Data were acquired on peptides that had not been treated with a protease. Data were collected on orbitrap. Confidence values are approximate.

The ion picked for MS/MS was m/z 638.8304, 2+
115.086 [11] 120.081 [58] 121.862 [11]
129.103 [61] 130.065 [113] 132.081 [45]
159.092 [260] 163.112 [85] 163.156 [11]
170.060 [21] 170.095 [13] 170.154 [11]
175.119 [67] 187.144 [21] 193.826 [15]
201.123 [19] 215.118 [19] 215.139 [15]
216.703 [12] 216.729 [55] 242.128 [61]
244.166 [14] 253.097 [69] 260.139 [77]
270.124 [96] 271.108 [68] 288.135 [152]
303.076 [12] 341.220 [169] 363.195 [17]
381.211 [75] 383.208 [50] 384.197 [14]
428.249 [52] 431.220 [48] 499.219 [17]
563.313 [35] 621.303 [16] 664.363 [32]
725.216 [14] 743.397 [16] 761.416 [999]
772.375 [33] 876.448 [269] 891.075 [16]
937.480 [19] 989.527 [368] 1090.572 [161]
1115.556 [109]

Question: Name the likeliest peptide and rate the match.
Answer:
- WTLDPTSLSTR (99%)

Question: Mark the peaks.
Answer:
175.119 y1
363.195 y3
563.313 y5
664.363 y6
761.416 y7
381.211 y7²⁺
876.448 y8
989.527 y9
1090.572 y10
288.135 b2
270.124 b2-H2O
383.208 b3-H2O
260.139 a2
187.144 int. TL-CO
201.123 int. SL
215.139 int. TL
159.092 imm(W)

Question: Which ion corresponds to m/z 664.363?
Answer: m/z 664.363 = y6; the last 6 residues (TSLSTR), charge 1+.

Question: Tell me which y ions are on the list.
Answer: y1, y3, y5, y6, y7, y8, y9 and y10.

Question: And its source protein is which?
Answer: Aladin (AAAS, Q9NRG9), residues 220 to 230.

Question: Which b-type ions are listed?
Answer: b2.